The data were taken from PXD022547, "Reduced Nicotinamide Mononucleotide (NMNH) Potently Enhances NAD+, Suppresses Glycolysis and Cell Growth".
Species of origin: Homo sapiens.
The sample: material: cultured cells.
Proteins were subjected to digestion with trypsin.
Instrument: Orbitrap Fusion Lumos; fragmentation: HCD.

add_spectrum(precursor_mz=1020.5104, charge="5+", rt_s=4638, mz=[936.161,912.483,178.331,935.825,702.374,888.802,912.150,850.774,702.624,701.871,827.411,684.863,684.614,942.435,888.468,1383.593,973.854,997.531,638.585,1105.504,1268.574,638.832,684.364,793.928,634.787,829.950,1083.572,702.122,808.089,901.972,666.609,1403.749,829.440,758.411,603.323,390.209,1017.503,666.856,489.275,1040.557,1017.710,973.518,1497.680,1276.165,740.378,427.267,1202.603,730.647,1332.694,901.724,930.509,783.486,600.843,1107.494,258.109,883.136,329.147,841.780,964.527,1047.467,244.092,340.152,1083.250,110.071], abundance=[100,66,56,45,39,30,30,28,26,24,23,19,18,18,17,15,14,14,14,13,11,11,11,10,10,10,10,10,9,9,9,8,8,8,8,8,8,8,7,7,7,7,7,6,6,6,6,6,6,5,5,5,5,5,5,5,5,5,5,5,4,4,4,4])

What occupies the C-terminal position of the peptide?
R = arginine.

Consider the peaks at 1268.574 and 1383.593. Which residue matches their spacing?
The distance between the peaks is 115.019, which fits the residue mass of aspartate (D), 115.027.

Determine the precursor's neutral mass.
5097.516 Da [(m/z − 1.00728) × 5].

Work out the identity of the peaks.
390.209 y3, 489.275 y4, 603.323 y5, 740.378 y6, 827.411 y7, 942.435 y8, 1105.504 y9, 1268.574 y10, 634.787 y10^2+, 1383.593 y11, 427.267 b3^2+, 600.843 b6^2+, 701.871 b8^2+, 758.411 b9^2+, 793.928 b10^2+, 829.440 b11^2+, 808.089 b17^3+, 850.774 b18^3+, 888.468 b19^3+, 912.150 b20^3+, 935.825 b21^3+, 973.518 b22^3+, 329.147 AQE internal, 110.071 imm(H), 702.374 b8^2+ iso1, 888.802 b19^3+ iso1, 912.483 b20^3+ iso1, 936.161 b21^3+ iso1, 973.854 b22^3+ iso1

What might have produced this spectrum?
[TMT6plex]-K[TMT6plex]HEAFESDLAAHQDRVEQIAAIAQELNELDYYDSHNVNTR [firm, 99%]

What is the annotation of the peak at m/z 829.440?
m/z: 829.440 | Ion: b11^2+ | Description: the first 11 residues (KHEAFESDLAA), charge 2+

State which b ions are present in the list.
b3, b6, b8, b9, b10, b11, b17, b18, b19, b20, b21 and b22.

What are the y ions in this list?
y3, y4, y5, y6, y7, y8, y9, y10 and y11.